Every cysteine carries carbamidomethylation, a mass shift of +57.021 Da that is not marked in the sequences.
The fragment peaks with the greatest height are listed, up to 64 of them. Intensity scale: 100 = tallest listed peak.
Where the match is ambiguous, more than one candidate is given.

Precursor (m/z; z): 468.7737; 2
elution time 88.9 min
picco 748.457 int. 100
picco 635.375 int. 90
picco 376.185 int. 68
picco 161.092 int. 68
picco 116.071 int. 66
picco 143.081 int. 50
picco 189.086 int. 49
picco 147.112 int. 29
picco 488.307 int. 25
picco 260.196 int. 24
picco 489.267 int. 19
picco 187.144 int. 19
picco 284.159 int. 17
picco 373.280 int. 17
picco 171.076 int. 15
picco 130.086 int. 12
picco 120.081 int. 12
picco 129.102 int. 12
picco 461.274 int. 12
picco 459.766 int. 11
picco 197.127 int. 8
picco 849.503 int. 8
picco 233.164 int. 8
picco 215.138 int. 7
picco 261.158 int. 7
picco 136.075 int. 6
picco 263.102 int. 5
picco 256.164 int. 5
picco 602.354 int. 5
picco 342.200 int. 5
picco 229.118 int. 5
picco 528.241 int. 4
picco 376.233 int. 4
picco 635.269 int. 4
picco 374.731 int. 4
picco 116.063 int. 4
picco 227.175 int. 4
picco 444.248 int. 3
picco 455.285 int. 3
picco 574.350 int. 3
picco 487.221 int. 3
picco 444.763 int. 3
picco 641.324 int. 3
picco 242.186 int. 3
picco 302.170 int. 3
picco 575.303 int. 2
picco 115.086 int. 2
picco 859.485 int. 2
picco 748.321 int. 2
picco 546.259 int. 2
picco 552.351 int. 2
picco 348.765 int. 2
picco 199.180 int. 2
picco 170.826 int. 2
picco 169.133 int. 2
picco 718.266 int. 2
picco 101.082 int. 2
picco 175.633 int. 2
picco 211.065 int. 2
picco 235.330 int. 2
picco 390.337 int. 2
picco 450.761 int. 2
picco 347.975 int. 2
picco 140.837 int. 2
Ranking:
1. STLFDLLK: 0.99
Mods: none | Formula: C44H73N9O13 | Mass error: +0.1 ppm | Explained intensity: 76% | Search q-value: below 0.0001 | Observed mass: 935.533 Da | Order taken from the database: none
Fragment annotation: 120.081 [imm(F)] | 129.102 [y1-18] | 130.086 [y1-17] | 147.112 [y1] | 161.092 [a2] | 171.076 [b2-18] | 187.144 [internal TL-28] | 189.086 [b2] | 197.127 [internal TL-18] | 199.180 [internal LL-28] | 215.138 [internal TL] | 227.175 [internal LL] | 229.118 [internal DL] | 233.164 [internal LF-28] | 242.186 [y2-18] | 260.196 [y2] | 261.158 [internal LF] | 263.102 [internal FD] | 284.159 [b3-18] | 302.170 [b3] | 342.200 [internal DLL] | 373.280 [y3] | 374.731 [y6(2+)] | 376.185 [internal LFD] | 459.766 [precursor-18(2+)] | 488.307 [y4] | 489.267 [internal LFDL] | 546.259 [b5-18] | 635.375 [y5] | 748.457 [y6] | 849.503 [y7]

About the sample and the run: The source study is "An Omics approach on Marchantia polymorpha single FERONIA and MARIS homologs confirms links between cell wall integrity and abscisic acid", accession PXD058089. Biological source: Marchantia polymorpha. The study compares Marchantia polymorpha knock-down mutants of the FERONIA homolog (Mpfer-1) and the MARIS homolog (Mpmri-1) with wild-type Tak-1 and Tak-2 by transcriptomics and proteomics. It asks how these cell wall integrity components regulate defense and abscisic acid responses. Recorded for this sample: run type: fraction series; material: thallus with rhizoids; pooled conditions: Tak-1, Tak-2, Mpfer-1, Mpmri-1; extract: strong cation exchange fractionation; fraction: SCX fraction 8. Cleaved with trypsin. Measured on Q Exactive Plus (HCD).